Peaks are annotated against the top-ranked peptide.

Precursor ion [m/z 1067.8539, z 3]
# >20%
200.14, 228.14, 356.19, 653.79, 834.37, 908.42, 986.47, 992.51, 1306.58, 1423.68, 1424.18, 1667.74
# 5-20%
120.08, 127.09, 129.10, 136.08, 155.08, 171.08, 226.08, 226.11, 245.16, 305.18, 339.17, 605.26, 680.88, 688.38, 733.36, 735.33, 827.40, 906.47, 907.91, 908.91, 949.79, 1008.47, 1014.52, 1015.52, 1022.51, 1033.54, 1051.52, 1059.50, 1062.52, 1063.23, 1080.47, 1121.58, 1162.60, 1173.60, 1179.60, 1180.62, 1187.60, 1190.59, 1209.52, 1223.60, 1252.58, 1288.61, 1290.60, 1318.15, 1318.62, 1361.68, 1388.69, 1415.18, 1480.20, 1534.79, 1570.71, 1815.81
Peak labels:
m/z 305.18: y3
m/z 908.42: y9
m/z 1080.47: y11
m/z 1209.52: y12
m/z 605.26: y12^2+
m/z 1306.58: y13
m/z 653.79: y13^2+
m/z 735.33: y14^2+
m/z 1667.74: y16
m/z 834.37: y16^2+
m/z 907.91: y17^2+
m/z 1423.68: y26^2+
m/z 228.14: b2
m/z 356.19: b3
m/z 1187.60: b10
m/z 1534.79: b13
m/z 129.10: y1-H2O
m/z 1415.18: y26-NH3^2+
m/z 339.17: b3-NH3
m/z 200.14: a2
m/z 733.36: PDTQYK internal
m/z 120.08: imm(F)
m/z 136.08: imm(Y)
m/z 1424.18: y26^2+ iso1
Ranking:
* NLQPDTQYKVTVFPTYPEGDGGRMSDTGK: high
Modifications: none
Formula: C139H213N37O48S
Calculated monoisotopic mass: 3200.5084 Da
Error: +9.8 ppm
Matched intensity: 60%
Species: Pogona vitticeps
Order taken from the database: N1-L2, P4-V10, T11-V12, P14-T15, G19-D20, G21-D26, T27-K29

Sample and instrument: The study covers Anolis carolinensis and Pogona vitticeps. Tissue lysed in urea/thiourea/CHAPSO/DTT at 70 °C, homogenized, reduced, alkylated, SP3 bead cleanup, trypsin/LysC digestion, SPE; nano-LC Ultimate 3000 with Orbitrap Exploris 480 and FAIMS. Experimental condition: material: back skin. The protease used was trypsin. Data were collected with HCD fragmentation on Orbitrap Exploris 480.